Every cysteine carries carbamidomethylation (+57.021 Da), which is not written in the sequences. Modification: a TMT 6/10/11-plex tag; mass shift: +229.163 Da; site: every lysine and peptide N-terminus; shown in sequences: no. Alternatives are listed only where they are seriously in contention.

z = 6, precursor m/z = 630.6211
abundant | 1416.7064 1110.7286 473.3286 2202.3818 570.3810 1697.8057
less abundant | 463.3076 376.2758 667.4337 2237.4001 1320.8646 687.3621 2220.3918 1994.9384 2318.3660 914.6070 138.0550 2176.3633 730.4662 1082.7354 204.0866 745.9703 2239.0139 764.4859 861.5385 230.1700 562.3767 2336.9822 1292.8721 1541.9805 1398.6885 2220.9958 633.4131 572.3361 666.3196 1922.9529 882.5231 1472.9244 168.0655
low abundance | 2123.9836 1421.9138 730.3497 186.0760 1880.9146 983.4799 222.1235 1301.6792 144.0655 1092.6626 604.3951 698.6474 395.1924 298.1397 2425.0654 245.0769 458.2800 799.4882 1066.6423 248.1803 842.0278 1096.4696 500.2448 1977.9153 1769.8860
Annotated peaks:
230.1700 tag ion
298.1397 internal PAE
376.2758 y(1)
395.1924 internal PAEP
473.3286 y(2)
570.3810 y(3)
572.3361 b(3)
667.4337 y(4)
687.3621 b(4)
764.4859 y(5)
861.5385 y(6)
1301.6792 b(9)
1398.6885 b(10)-H2O
1416.7064 b(10)
1697.8057 b(13)-H3PO4
2336.9822 b(18)-H3PO4
Proposed peptides:
1. RADDFPVRDDPS[+79.9663]DVT[+79.9663]DEDEGPAEPPPPPK (90%)
Calculated mass: 3777.6854 Da | Precursor mass error: -0.7 ppm | Cleavages seen: 10 of 28 | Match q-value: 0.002 | Taxon: Homo sapiens | Residues whose order the peaks leave open: R1-D3, F5-D9, P11-E23

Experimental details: The analysed material came from Homo sapiens. Urea lysis, reduction/alkylation, trypsin digestion, TMT 10-plex labelling, high-pH reversed-phase fractionation (24 global, 12 Fe3+-IMAC phospho fractions), nano C18 LC on Q Exactive, data-dependent HCD top 12. The sample: strain: hiPSC-derived retinal pigment epithelium (from IMR-90 fibroblast iPSCs); material: cells. The peptides come from proteins digested with trypsin. The measurements were made on Q Exactive. Processing: isotope clusters collapsed and converted to charge 1; other peaks left as measured.